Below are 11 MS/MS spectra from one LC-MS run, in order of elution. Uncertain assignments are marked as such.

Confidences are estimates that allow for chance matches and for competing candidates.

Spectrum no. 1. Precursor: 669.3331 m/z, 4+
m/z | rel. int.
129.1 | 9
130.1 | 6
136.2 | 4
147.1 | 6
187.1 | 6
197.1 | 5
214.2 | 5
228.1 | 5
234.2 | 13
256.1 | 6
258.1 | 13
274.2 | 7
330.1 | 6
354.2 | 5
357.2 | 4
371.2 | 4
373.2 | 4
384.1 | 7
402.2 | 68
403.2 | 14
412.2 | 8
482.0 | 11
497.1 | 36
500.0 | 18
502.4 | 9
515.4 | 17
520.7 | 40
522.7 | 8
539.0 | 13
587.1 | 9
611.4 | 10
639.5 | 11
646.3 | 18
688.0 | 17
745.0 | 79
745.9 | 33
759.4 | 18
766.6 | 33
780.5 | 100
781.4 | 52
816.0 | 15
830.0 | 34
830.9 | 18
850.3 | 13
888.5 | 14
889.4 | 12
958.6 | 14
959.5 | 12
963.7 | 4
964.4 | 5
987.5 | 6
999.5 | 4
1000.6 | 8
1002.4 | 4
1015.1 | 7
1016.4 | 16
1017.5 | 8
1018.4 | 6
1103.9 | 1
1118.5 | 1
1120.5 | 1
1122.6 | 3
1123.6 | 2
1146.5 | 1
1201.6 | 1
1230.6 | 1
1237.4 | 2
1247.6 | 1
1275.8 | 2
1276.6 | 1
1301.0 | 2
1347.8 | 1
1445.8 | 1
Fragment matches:
y1 +K: 147.1
y2 +S: 234.2
y4 +PA: 402.2
y5 +I: 515.4
y5^2+: 258.1
y6 +M: 646.3
y7 +I: 759.4
y8 +E: 888.5
y16^2+: 816.0
b2 +GR: 214.2
b4 +PT: 412.2
b7^2+ +PGF: 357.2
b8 +H: 850.3
b9 +H: 987.5
b10^2+ +G: 522.7
b11^2+ +E: 587.1
b12 +G: 1230.6
b14^2+ +SG: 688.0
b15^2+ +N: 745.0
b15^3+: 497.1
b16^2+ +A: 780.5
b16^3+: 520.7
b17^2+ +V: 830.0
b19^2+ +QE: 958.6
b19^3+: 639.5
b20^2+ +I: 1015.1
y1-H2O: 129.1
y9-NH3: 999.5
b2-NH3: 197.1
y9 or a10: 1016.4
y4 M+1: 403.2
First choice: GRPTPGFHHGEGSGNAVQEIMIPASK
Est. probability: 99%
Modified residues: none; Molecular formula: C115H180N36O36S

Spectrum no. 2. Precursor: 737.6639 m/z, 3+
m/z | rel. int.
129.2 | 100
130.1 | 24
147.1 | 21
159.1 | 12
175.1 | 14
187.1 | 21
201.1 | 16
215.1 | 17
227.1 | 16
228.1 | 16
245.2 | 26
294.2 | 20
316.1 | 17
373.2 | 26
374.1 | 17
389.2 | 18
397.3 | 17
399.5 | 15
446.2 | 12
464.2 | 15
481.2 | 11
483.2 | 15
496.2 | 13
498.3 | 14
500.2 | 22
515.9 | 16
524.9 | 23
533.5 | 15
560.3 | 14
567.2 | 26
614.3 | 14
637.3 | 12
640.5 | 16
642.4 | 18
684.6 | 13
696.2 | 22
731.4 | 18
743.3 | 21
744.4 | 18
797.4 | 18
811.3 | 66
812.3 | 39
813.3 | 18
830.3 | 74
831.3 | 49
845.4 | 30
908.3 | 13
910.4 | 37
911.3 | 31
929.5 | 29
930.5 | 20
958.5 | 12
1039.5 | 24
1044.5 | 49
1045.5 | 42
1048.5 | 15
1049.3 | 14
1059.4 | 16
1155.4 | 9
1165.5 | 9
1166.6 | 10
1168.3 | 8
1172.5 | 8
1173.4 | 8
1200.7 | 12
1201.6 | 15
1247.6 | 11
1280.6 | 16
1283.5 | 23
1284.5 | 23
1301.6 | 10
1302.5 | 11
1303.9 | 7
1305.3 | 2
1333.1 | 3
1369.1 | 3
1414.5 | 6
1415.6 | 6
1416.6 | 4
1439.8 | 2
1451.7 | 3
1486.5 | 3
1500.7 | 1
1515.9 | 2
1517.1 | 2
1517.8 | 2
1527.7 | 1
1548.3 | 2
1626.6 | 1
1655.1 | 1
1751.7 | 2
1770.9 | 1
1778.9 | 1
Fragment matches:
y1 +K: 147.1
y2 +F: 294.2
y5 +SGE: 567.2
y6 +E: 696.2
y7 +D: 811.3
y8 +V: 910.4
y9 +E: 1039.5
y10 +E: 1168.3
y12 +MD: 1414.5
y13^2+ +A: 743.3
b8: 797.4
b8^2+: 399.5
b11 +MDE: 1172.5
b12 +E: 1301.6
y1-H2O: 129.2
b11-NH3: 1155.4
b15-H2O: 1626.6
y11^2+ or b12-H2O^2+: 642.4
y11 or b12-H2O: 1283.5
y7 M+1: 812.3
First choice: VKSPEGQAMDEEVDESGEFK
Est. probability: 99%
Modified residues: none; Molecular formula: C92H143N23O38S; Protein: LOC100037176 protein (LOC100037176, A2VD69); Species: Xenopus laevis

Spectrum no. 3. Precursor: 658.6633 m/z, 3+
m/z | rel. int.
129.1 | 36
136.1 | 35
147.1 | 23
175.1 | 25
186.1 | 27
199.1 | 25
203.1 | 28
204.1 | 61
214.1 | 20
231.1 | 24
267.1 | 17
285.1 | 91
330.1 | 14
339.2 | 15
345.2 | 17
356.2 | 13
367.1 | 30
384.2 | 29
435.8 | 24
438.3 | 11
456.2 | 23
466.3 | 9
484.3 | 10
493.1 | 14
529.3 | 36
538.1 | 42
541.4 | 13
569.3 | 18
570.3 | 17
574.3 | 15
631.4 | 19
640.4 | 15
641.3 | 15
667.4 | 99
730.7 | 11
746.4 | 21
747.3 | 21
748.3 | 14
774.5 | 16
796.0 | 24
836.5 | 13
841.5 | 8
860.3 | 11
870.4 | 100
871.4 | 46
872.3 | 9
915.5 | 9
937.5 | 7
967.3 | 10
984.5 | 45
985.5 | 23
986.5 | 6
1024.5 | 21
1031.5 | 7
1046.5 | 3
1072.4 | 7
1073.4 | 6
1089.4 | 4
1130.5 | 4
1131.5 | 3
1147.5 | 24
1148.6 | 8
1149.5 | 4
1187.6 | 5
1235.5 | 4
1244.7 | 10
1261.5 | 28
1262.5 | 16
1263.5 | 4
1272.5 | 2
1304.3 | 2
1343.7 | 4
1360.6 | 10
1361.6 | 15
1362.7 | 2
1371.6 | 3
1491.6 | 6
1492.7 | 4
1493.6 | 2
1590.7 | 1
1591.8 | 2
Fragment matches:
y1 +R: 175.1
y4 +PKE: 529.3
y7 +PDE: 870.4
y7^2+: 435.8
y8 +N: 984.5
y8^2+: 493.1
y9 +Y: 1147.5
y9^2+: 574.3
y10 +N: 1261.5
y10^2+: 631.4
y11 +V: 1360.6
y12 +M: 1491.6
y12^2+: 746.4
y13 +V: 1590.7
y13^2+: 796.0
b3 +VGQ: 285.1
b4 +V: 384.2
y5-NH3: 641.3
y9-NH3: 1130.5
b3-H2O: 267.1
b4-NH3: 367.1
b5-NH3: 466.3
a2: 129.1
a4: 356.2
immonium Y: 136.1
y7 M+1: 871.4
y8 M+1: 985.5
y9-NH3 M+1: 1131.5
y9 M+1: 1148.6
y10 M+1: 1262.5
y12 M+1: 1492.7
First choice: VGQVVMVNYNPDEPKER
Est. probability: 99%
Modified residues: none; Molecular formula: C85H136N24O28S

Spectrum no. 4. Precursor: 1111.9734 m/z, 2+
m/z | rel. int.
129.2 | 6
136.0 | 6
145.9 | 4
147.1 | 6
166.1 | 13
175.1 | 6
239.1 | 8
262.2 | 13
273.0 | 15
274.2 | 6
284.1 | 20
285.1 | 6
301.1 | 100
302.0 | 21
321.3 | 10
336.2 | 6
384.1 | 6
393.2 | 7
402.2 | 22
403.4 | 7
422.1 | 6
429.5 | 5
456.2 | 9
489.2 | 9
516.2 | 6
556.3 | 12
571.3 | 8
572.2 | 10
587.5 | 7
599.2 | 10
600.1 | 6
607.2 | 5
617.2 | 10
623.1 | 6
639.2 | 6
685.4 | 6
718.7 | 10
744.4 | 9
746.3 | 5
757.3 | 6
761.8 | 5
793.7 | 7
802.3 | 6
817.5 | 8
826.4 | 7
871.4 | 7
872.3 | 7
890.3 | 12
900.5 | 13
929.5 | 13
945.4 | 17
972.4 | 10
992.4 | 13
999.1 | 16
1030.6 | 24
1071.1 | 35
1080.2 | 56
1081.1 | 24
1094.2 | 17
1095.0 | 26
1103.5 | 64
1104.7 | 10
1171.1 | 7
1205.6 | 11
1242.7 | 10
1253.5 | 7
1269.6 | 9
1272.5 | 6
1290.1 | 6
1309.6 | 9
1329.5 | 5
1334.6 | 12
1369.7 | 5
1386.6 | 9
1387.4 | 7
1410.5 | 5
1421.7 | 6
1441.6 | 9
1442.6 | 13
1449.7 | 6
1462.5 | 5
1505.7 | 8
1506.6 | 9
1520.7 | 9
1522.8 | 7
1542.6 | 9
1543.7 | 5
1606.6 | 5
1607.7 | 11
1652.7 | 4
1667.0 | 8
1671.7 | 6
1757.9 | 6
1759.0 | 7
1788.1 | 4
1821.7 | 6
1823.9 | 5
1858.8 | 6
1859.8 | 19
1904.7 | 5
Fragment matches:
y1 +R: 175.1
y2 +S: 262.2
y3 +M: 393.2
y4 +Y: 556.3
y5 +E: 685.4
y13: 1505.7
y14 +T: 1606.6
y16 +SQ: 1821.7
y18^2+ +HT: 1030.6
b2 +YH: 301.1
b3 +T: 402.2
b4 +S: 489.2
b5 +Q: 617.2
b8 +TGD: 890.3
y13-H2O^2+: 744.4
b2-NH3: 284.1
b3-H2O: 384.1
b5-H2O: 599.2
b7-H2O: 757.3
b8-H2O: 872.3
b14-H2O: 1520.7
a2: 273.0
b3 M+1: 403.4
y13 M+1: 1506.6
First choice: YHTSQTGDEM(ox)ASLTEYMSR
Est. probability: 55%
Other possibilities: YHTSQTGDEMASLTEYM(ox)SR - 40%
The fragments leave the site open.

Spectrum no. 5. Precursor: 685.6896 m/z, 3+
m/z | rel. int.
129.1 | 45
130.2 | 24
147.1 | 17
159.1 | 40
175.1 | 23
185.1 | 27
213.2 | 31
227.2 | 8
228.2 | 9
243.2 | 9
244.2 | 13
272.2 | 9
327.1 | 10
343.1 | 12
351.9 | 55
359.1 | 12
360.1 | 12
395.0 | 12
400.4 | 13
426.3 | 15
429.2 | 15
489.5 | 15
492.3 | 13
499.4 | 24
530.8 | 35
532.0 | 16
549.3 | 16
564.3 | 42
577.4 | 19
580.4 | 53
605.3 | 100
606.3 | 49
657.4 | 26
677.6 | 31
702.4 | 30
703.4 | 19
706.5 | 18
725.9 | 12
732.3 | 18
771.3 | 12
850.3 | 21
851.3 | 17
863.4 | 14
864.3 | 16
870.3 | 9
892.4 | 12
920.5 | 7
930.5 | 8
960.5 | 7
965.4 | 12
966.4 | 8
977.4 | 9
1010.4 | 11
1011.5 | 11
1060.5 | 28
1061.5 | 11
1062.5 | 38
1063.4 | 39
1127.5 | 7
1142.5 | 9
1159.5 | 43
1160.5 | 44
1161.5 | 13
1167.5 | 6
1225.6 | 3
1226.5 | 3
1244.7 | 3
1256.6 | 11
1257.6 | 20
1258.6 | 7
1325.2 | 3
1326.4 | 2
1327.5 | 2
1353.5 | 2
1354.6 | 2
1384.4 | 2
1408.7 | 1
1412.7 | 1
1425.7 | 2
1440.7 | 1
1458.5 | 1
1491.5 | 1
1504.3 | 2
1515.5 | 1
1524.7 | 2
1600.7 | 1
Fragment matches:
y1 +R: 175.1
y4 +NIF: 549.3
y7 +GED: 850.3
y8 +D: 965.4
y9 +P: 1062.5
y10 +P: 1159.5
y10^2+: 580.4
y11 +P: 1256.6
y12^2+ +P: 677.6
y13^2+ +P: 725.9
y15^2+ +YI: 864.3
b2 +KV: 228.2
b4 +TY: 492.3
b5 +I: 605.3
b6 +P: 702.4
b6^2+: 351.9
b7^2+ +P: 400.4
b12-H2O: 1244.7
b5 M+1: 606.3
y8 M+1: 966.4
First choice: KVTYIPPPPPDGEDNIFR
Est. probability: 99%
Modified residues: none; Molecular formula: C95H143N23O28

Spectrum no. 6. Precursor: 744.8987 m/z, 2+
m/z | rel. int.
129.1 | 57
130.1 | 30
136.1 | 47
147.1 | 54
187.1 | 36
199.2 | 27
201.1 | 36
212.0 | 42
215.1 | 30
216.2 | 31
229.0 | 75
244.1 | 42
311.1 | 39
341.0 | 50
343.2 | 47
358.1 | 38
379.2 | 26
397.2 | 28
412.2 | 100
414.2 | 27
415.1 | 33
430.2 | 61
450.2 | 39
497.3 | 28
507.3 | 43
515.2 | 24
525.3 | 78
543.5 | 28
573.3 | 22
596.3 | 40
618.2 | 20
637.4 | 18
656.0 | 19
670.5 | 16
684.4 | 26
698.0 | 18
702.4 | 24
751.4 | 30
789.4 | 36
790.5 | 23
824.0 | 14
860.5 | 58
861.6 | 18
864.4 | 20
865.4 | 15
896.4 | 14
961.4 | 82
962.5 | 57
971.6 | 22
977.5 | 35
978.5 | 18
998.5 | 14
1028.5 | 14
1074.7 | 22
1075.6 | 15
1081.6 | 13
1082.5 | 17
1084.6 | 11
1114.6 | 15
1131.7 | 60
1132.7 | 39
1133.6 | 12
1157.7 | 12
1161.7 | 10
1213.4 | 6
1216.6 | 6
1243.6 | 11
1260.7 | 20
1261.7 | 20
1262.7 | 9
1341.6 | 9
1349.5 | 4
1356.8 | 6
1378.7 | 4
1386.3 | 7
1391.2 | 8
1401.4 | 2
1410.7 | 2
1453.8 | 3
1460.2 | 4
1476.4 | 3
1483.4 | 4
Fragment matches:
y1 +K: 147.1
y5: 573.3
y6 +E: 702.4
y7 +S: 789.4
y8 +A: 860.5
y9 +T: 961.4
y10 +L: 1074.7
y11 +G: 1131.7
y12 +E: 1260.7
b2 +NN: 229.0
b3 +E: 358.1
b4 +G: 415.1
y1-H2O: 129.1
y6-H2O: 684.4
y11-NH3: 1114.6
y12-NH3: 1243.6
y13-H2O: 1356.8
b2-NH3: 212.0
b3-NH3: 341.0
b4-H2O: 397.2
a2: 201.1
y7 M+1: 790.5
y8 M+1: 861.6
y9 M+1: 962.5
y10 M+1: 1075.6
y11 M+1: 1132.7
y12 M+1: 1261.7
First choice: NNEGLTASESLLLK
Est. probability: 99%
Modified residues: none; Molecular formula: C63H109N17O24

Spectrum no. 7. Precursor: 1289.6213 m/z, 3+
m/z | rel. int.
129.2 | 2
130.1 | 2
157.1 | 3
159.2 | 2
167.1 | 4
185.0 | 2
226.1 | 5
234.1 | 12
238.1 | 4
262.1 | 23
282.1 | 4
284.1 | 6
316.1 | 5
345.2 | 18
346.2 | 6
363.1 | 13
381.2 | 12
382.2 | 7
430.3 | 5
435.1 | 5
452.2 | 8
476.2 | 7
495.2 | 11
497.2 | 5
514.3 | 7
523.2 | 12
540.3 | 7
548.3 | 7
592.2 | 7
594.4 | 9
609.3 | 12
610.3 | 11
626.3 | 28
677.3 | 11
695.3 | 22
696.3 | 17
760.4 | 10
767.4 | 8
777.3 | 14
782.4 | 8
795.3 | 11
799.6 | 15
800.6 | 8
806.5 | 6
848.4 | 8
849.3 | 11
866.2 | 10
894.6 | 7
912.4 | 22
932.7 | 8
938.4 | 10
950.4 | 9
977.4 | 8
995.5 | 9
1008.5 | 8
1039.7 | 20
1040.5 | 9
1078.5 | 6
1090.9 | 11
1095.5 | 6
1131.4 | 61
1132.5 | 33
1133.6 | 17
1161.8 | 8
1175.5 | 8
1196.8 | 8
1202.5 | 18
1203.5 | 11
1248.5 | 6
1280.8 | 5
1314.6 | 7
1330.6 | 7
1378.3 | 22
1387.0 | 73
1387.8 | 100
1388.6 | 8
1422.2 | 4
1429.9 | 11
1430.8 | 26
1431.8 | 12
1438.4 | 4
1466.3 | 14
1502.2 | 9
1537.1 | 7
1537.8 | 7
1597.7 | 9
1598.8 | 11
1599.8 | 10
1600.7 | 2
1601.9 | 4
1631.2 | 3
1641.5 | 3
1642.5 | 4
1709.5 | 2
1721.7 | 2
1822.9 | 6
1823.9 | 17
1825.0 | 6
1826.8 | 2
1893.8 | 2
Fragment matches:
y5: 626.3
y8 +STY: 977.4
y10 +PG: 1131.4
y11 +A: 1202.5
y12 +Q: 1330.6
y15 +PAV: 1597.7
y15^2+: 799.6
y17 +PQ: 1822.9
y17^2+: 912.4
y18 +A: 1893.8
y20^2+ +PS: 1039.7
y28^2+: 1387.0
b2 +NF: 262.1
b3 +T: 363.1
b7: 795.3
b10 +AAA: 1008.5
b11 +S: 1095.5
y1-NH3: 130.1
b3-H2O: 345.2
b4-H2O: 476.2
b5-NH3: 592.2
b7-H2O: 777.3
b8-NH3: 849.3
b11-NH3: 1078.5
a2: 234.1
b5 or y5-NH3: 609.3
y10 M+1: 1132.5
y11 M+1: 1203.5
y15 M+1: 1598.8
First choice: NFTMDSVAAASPPSVAAATPSAPQPAVQAPGSTYPNHMK
Est. probability: 99%
Modified residues: none; Molecular formula: C168H260N46O55S2

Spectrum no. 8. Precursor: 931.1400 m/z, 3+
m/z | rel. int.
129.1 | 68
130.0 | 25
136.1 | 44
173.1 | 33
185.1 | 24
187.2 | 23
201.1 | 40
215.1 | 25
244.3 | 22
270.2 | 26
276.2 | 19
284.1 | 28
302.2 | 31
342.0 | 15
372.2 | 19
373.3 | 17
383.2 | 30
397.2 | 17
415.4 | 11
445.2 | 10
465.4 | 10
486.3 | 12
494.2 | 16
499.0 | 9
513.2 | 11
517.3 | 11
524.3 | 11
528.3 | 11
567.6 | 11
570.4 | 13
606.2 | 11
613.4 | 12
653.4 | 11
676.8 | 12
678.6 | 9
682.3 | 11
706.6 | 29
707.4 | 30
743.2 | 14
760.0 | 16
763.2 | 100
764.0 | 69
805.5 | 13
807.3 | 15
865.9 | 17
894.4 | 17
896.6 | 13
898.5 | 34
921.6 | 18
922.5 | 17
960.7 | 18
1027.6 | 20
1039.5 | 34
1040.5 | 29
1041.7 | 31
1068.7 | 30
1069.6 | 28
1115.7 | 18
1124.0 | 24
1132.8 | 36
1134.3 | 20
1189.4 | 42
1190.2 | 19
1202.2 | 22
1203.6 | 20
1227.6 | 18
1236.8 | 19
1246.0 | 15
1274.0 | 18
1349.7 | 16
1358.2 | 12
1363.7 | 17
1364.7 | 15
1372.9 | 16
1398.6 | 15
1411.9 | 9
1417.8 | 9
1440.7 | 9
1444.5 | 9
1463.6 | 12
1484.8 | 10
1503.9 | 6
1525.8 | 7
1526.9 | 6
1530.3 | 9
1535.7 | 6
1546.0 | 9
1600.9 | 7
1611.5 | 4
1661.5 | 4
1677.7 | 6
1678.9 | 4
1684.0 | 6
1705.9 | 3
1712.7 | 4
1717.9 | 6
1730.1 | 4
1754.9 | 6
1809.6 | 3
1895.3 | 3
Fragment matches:
y4: 494.2
y9: 1134.3
y11 +KT: 1363.7
y14 +NSL: 1677.7
y16^2+ +EL: 960.7
y18^2+ +SE: 1068.7
y19^2+ +Q: 1132.8
y20^2+ +L: 1189.4
y21^2+ +L: 1246.0
b2 +AE: 201.1
b3 +T: 302.2
b4 +L: 415.4
b5 +L: 528.3
y1-H2O: 129.1
y21-H2O^2+: 1236.8
b3-H2O: 284.1
b4-H2O: 397.2
b16-NH3: 1754.9
a2: 173.1
immonium Y: 136.1
y11 M+1: 1364.7
y14 M+1: 1678.9
First choice: AETLLQSEELNSLKTNSYFEFSLK
Est. probability: 90%
Modified residues: none; Molecular formula: C125H195N29O43; Protein: Nuclear pore complex protein Nup133 (XELAEV_18018579mg, A0A974DD84); Species: Xenopus laevis

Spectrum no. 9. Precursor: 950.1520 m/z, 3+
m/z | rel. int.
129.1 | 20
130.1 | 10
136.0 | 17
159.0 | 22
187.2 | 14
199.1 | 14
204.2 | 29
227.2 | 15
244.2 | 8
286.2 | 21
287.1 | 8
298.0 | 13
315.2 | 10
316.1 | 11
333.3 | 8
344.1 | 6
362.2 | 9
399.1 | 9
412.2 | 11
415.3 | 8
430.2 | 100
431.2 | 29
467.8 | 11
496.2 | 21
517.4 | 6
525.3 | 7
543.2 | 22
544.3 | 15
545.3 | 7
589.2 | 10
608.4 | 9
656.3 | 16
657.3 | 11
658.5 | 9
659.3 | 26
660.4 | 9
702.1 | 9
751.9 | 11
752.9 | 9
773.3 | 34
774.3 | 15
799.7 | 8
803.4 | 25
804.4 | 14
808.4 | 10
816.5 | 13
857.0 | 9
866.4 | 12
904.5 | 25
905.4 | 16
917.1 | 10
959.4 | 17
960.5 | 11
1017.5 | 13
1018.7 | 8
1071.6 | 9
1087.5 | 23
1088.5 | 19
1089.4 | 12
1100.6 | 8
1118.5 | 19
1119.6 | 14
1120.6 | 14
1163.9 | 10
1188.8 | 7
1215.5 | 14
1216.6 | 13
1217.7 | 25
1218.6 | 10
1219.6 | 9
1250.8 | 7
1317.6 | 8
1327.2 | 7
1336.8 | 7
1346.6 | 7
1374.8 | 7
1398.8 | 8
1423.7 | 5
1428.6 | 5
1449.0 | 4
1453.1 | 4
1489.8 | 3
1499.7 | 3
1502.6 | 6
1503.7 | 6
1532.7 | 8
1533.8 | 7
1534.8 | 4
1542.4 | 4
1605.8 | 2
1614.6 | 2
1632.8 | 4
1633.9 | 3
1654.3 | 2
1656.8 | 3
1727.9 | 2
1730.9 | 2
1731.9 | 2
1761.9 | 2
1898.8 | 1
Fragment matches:
y2 +GK: 204.2
y3 +E: 333.3
y4 +P: 430.2
y5 +L: 543.2
y6 +L: 656.3
y7 +F: 803.4
y8 +T: 904.5
y9 +L: 1017.5
y10 +T: 1118.5
y11 +V: 1217.7
y14 +GEE: 1532.7
y16 +QT: 1761.9
b2 +RE: 286.2
b4 +PL: 496.2
b5 +Y: 659.3
b6 +N: 773.3
b7 +W: 959.4
b8 +Q: 1087.5
b9 +Q: 1215.5
b9^2+: 608.4
b12 +TGE: 1502.6
b12^2+: 751.9
b13^2+ +E: 816.5
b14^2+ +V: 866.4
y2-NH3: 187.2
y3-H2O: 315.2
y3-NH3: 316.1
y4-H2O: 412.2
y5-H2O: 525.3
y10-H2O: 1100.6
b13-NH3: 1614.6
b14-H2O^2+: 857.0
a1 or y1-H2O: 129.1
immonium Y: 136.0
immonium W: 159.0
y4 M+1: 431.2
b5 M+1: 660.4
b6 M+1: 774.3
y7 M+1: 804.4
y8 M+1: 905.4
b7 M+1: 960.5
y9 M+1: 1018.7
b8 M+1: 1088.5
y10 M+1: 1119.6
b9 M+1: 1216.6
y11 M+1: 1218.6
b12 M+1: 1503.7
y14 M+1: 1533.8
First choice: REPLYNWQQTGEEVTLTFLLPEGK
Est. probability: 99%
Modified residues: none; Molecular formula: C130H198N32O40; Protein: NudC domain-containing protein 1 (nudcd1, Q7T0S2); Species: Xenopus laevis

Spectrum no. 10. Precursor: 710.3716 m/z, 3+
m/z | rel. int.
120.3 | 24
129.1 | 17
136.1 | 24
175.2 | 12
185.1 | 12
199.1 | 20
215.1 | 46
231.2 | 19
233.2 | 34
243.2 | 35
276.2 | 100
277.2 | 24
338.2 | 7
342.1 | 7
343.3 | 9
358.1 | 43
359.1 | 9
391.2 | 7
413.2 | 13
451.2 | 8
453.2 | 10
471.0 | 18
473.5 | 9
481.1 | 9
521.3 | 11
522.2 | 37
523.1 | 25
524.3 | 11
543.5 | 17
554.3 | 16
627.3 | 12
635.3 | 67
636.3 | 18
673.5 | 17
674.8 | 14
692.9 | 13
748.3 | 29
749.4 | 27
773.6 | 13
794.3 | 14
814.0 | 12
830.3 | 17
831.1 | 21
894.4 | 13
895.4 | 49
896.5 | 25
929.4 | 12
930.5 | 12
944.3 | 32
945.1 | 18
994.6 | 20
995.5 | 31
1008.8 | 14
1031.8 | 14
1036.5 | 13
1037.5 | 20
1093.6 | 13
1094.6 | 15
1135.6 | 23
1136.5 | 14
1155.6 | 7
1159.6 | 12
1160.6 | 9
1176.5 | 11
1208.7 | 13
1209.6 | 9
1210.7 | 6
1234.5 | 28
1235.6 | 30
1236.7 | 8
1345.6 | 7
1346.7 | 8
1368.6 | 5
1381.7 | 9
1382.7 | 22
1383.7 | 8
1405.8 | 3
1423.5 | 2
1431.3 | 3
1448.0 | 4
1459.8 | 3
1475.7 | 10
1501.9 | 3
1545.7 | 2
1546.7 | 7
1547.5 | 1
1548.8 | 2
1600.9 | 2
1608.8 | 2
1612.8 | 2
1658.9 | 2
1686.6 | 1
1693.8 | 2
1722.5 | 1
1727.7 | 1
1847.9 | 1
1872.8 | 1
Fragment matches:
y1 +R: 175.2
y2 +T: 276.2
y3 +D: 391.2
y4 +M: 522.2
y5 +L: 635.3
y6 +L: 748.3
y7 +F: 895.4
y8 +V: 994.6
y9 +V: 1093.6
y10 +D: 1208.7
y11 +H: 1345.6
y11^2+: 673.5
y13 +AE: 1545.7
y13^2+: 773.6
y14 +I: 1658.9
y14^2+: 830.3
y16^2+ +DL: 944.3
y17^2+ +E: 1008.8
b2 +LE: 243.2
b3 +D: 358.1
b9: 1036.5
b10 +V: 1135.6
b11 +V: 1234.5
b12 +F: 1381.7
b4-H2O: 453.2
a2: 215.1
b3 M+1: 359.1
y5 M+1: 636.3
y7 M+1: 896.5
b10 M+1: 1136.5
y10 M+1: 1209.6
First choice: LEDLIAEHDVVFLLMDTR
Est. probability: 99%
Modified residues: none; Molecular formula: C95H153N23O30S; Protein: Ubiquitin-like modifier-activating enzyme ATG7 (LOC108704011, A0A8J1MYJ6); Species: Xenopus laevis

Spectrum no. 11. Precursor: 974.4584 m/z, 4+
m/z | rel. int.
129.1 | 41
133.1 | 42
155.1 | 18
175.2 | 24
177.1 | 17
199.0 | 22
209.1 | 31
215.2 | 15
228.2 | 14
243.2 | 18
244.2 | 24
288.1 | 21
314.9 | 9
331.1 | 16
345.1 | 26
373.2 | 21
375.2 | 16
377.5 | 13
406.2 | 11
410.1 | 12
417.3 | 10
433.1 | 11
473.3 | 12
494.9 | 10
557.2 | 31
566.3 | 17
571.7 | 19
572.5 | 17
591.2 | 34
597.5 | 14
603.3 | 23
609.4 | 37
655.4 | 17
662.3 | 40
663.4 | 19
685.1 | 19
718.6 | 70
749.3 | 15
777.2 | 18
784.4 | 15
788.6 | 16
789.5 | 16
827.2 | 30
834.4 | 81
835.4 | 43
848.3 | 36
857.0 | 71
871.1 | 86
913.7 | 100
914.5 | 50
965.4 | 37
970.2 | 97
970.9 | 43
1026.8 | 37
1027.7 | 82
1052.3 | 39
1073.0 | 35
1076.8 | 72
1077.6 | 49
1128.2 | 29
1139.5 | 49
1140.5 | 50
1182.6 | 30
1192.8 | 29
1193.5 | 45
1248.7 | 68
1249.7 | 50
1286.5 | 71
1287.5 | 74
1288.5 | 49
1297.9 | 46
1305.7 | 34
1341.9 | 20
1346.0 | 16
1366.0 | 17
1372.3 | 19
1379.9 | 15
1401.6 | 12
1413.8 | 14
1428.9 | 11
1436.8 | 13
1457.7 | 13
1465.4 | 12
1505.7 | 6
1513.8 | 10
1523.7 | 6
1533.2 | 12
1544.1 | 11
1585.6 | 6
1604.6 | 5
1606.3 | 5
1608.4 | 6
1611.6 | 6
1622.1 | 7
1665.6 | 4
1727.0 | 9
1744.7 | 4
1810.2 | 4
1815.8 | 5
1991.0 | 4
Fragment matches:
y1 +R: 175.2
y5: 591.2
y6 +A: 662.3
y7 +D: 777.2
y8 +G: 834.4
y9 +M: 965.4
y10 +S: 1052.3
y11 +S: 1139.5
y12 +F: 1286.5
y14 +NI: 1513.8
b2 +HA: 209.1
b4^2+ +SG: 177.1
b5 +G: 410.1
b15^2+: 749.3
b16 +D: 1611.6
b17^2+ +T: 857.0
b18^2+ +I: 913.7
b18^3+: 609.4
b20^3+ +LN: 685.1
b21^2+ +V: 1076.8
b24^2+ +TEN: 1248.7
b23-H2O^2+: 1182.6
b31-H2O^2+: 1608.4
y6 M+1: 663.4
y8 M+1: 835.4
First choice: HASGGPPTGRYDQATDTILNVTENIFSSMGDAGEMVR
Est. probability: 99%
Modified residues: none; Molecular formula: C163H256N48O59S2

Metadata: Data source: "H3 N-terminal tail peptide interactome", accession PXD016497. The sample originates from Xenopus laevis. The proteins had been digested by trypsin. These are HCD spectra acquired on Orbitrap Fusion. MS2 resolution: low (0.5 m/z tolerance).